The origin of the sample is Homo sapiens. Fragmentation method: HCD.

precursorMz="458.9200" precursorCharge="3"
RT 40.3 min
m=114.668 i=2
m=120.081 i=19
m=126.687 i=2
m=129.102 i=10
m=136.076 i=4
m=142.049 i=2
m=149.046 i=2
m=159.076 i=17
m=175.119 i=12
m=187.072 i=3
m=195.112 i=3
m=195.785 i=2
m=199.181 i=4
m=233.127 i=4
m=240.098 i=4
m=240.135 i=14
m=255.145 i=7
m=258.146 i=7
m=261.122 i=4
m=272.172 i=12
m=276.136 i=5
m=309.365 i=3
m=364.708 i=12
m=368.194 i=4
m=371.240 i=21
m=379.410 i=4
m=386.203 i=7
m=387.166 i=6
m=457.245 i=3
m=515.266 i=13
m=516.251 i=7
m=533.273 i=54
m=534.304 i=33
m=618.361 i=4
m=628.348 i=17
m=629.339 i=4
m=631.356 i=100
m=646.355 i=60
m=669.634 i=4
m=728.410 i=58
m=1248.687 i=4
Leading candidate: KEQFIPPYVPR picked at isotope +1
How sure: 0.90
Next best: none
Modified residues: none
Elemental formula: C66H100N16O16
Bond coverage: 9 of 10
Organism: Homo sapiens
Observed mass: 1373.738 Da (M+1 peak)
Matched peaks:
175.119 → y(1)
272.172 → y(2)
371.240 → y(3)
534.304 → y(4)
631.356 → y(5)
728.410 → y(6)
364.708 → y(6)²⁺
258.146 → b(2)
386.203 → b(3)
533.273 → b(4)
646.355 → b(5)
255.145 → y(2)-NH3
240.135 → b(2)-H2O
368.194 → b(3)-H2O
515.266 → b(4)-H2O
516.251 → b(4)-NH3
628.348 → b(5)-H2O
618.361 → a(5)
195.112 → PP internal
233.127 → PY-CO internal
261.122 → PY internal
276.136 → QF internal
457.245 → PPYV internal
120.081 → F immonium
136.076 → Y immonium